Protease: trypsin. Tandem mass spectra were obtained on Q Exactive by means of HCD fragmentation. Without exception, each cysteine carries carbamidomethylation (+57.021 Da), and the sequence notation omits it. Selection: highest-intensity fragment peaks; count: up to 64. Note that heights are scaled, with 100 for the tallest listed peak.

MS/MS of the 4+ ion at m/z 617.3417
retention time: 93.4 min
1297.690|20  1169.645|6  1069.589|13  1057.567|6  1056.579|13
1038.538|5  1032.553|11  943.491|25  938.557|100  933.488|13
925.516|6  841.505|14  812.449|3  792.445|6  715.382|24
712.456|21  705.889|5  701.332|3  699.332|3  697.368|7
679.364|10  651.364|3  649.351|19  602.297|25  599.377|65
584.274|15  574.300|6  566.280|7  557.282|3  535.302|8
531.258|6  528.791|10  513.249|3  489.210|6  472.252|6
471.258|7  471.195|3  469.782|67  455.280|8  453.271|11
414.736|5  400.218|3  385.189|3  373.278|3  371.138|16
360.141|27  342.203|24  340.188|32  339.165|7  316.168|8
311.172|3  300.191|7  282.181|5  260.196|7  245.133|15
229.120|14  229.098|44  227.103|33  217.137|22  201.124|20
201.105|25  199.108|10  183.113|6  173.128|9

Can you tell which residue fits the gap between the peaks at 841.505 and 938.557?
The spacing of 97.052 matches proline (P), whose residue mass is 97.053.

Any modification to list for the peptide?
No, none.

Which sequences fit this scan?
IMAAGSAIIDLLPMMPEIPEIIK, high, 99%

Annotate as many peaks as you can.
y2+ at 260.196, y3+ at 373.278, y5+ at 599.377, y5++ at 300.191, y6+ at 712.456, y7+ at 841.505, y8+ at 938.557, y8++ at 469.782, y9+ at 1069.589, y9++ at 535.302, y11+ at 1297.690, y11++ at 649.351, y12++ at 705.889, b2+ at 245.133, b3+ at 316.168, b6+ at 531.258, b7+ at 602.297, b8+ at 715.382, b10+ at 943.491, b11+ at 1056.579, b12+ at 1169.645, b6-H2O+ at 513.249, b8-H2O+ at 697.368, a2+ at 217.137, a7+ at 574.300, int. PE-CO at 199.108, int. ID-CO at 201.124, int. PE at 227.103, int. ID at 229.120, int. PEI at 340.188, int. IID at 342.203, int. PMM at 360.141, int. IPEI at 453.271, int. PEIPE at 566.280, int. PEIPEI at 679.364

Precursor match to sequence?
+1.2 ppm, based on a calculated m/z of 617.3410.

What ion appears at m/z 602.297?
The peak at m/z 602.297 is the ion b7+, which here means the first 7 residues (IMAAGSA), charge 1+.